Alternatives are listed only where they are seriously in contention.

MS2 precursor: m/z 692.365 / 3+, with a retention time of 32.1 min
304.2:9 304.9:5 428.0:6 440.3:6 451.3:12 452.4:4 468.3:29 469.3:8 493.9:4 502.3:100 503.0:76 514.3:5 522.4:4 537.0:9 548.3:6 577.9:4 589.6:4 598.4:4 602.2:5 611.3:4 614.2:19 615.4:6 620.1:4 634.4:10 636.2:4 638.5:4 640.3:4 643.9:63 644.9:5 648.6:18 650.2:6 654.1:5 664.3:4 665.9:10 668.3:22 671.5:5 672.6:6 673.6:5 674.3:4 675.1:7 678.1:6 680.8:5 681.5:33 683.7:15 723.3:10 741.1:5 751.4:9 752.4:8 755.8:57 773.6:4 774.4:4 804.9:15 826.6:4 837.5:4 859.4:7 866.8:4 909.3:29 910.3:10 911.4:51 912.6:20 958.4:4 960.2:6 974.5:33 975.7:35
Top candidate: [TMTpro]-YPVSPGS[Phospho]PPSDRK[TMTpro]
Assignment confidence: good, 85%
Not ruled out: [TMTpro]-YPVS[Phospho]PGSPPSDRK[TMTpro] (speculative, 5%); [TMTpro]-YPVSPGSPPS[Phospho]DRK[TMTpro] (speculative, 5%)
The site of the modification is ambiguous.
Modified residues: a TMTpro tag on the N-terminus, phosphorylation on S7 and a TMTpro tag on K13; Elemental formula: C77[13C]14H146N19[15N]4O29P; Explained intensity: 35%; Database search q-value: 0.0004; Source protein: RIKEN cDNA 2900026A02 gene (2900026A02Rik, A0A1B0GR85); Protein positions: 1325-1337; Organism: Mus musculus; Precursor neutral mass: 2074.073 Da; Residues whose order the peaks leave open: G6-S7, P8-D11
Fragment matches, assuming the first: 451.3 y(1)+; 304.2 y(2)++; 502.3 y(6)++; 614.2 y(8)++; 755.8 y(11)++; 468.3 b(1)+; 664.3 b(3)+; 751.4 b(4)+; 974.5 b(7)-H3PO4+; 668.3 b(10)-H2O++; 440.3 a(1)+; 452.4 y(1)+ isotope; 469.3 b(1)+ isotope

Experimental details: This one is from Mus musculus. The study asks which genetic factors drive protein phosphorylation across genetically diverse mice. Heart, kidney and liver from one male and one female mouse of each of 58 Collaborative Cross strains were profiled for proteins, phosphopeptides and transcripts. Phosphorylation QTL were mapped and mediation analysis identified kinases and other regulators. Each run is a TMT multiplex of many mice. The sample: strain: Collaborative Cross strains (mixed in multiplex); material: kidney; treatment: fasted 6 hours; extract: Fe-NTA phosphopeptide enrichment; multiplexed samples: male and female mice of 58 Collaborative Cross strains plus pooled reference. The protein sample was treated with trypsin for digestion. The technique used to fragment the peptides was CID. Fragment masses are of low resolution, good to about 0.5 m/z.